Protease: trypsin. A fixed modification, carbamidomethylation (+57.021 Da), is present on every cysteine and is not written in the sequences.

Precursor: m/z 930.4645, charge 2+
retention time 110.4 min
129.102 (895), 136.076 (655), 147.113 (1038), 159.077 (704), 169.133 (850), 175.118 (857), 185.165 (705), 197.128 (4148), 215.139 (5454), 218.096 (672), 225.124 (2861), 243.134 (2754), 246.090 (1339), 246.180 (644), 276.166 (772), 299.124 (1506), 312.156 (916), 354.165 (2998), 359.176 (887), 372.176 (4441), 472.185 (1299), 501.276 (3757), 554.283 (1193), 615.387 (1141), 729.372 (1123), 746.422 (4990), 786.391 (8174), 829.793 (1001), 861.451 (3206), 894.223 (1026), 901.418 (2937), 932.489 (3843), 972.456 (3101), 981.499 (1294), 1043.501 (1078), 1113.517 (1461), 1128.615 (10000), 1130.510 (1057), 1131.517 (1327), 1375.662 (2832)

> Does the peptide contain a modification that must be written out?
Yes, it carries deamidation on N10.

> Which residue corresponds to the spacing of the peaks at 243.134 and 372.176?
The spacing of 129.042 matches glutamate (E), whose residue mass is 129.043.

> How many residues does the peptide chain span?
17 residues.

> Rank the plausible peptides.
EIELSCPVAN(+0.98)MGAQLVK
Estimated probability: 99%

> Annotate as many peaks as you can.
147.113 y1 +K, 246.180 y2 +V, 615.387 y6, 746.422 y7 +M, 861.451 y8 +N(+0.98), 932.489 y9 +A, 1128.615 y11 +PV, 1375.662 y13 +SC, 243.134 b2 +EI, 372.176 b3 +E, 129.102 y1-H2O, 225.124 b2-H2O, 354.165 b3-H2O, 554.283 b5-H2O, 215.139 a2, 169.133 int. PV-CO, 197.128 int. PV

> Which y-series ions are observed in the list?
y1, y2, y6, y7, y8, y9, y11 and y13.

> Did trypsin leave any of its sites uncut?
It has none.

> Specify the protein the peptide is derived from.
Chaperonin GroEL (groEL, P42383, Helicobacter pylori), residues 58 to 74.

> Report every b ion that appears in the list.
b2 and b3.